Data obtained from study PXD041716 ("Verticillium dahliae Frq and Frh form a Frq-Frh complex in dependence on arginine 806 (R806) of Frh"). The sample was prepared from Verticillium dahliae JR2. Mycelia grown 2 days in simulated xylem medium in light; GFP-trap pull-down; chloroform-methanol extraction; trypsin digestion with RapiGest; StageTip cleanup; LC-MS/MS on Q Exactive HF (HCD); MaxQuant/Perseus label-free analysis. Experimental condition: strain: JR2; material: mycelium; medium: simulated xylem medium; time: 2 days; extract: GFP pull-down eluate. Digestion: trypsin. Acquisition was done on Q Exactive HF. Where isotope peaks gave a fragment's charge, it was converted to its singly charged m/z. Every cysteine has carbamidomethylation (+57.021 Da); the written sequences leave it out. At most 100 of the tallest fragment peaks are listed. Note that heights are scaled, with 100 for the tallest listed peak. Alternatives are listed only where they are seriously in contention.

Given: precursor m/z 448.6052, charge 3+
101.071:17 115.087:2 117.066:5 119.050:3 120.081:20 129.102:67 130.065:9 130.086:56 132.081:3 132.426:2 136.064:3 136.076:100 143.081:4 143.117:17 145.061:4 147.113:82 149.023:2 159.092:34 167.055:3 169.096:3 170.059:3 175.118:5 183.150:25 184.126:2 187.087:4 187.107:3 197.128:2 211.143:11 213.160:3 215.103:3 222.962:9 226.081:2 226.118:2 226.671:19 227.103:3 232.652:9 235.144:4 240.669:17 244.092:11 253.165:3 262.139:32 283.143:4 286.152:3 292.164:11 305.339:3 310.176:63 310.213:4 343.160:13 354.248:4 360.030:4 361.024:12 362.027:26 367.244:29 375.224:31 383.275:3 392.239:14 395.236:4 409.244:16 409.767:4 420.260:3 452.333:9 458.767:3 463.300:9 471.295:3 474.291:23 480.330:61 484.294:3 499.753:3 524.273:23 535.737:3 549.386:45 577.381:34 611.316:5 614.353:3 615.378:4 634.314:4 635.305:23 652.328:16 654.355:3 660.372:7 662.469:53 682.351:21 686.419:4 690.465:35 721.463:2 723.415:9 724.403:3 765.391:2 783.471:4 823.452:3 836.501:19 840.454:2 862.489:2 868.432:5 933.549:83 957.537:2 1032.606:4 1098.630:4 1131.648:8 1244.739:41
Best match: VLSRDLVPAFVK (prob. 90%)
Modified residues: none
Elemental formula: C63H106N16O16
Monoisotopic mass: 1342.7973 Da
Precursor error: -2.6 ppm
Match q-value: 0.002
From protein: Protein phosphatase PP2A regulatory subunit A (BJF96_g4544, A0A2J8EHM3)
Position in protein: 281-292
Taxon: Verticillium dahliae
Neutral mass: 1342.794 Da
Peptide ends: one end was not made by the enzyme
Residues the ladder does not order: S3-V7
Annotated peaks: 120.08 -> imm(F) | 129.10 -> y1-H2O | 130.09 -> y1-NH3 | 147.11 -> y1 | 197.13 -> y3²⁺ | 213.16 -> b2 | 232.65 -> y4²⁺ | 310.21 -> LVP internal | 392.24 -> b7²⁺ | 614.35 -> y11-NH3²⁺ | 783.47 -> b7 | 933.55 -> b9-H2O | 1098.63 -> b10 | 1131.65 -> y10 | 1244.74 -> y11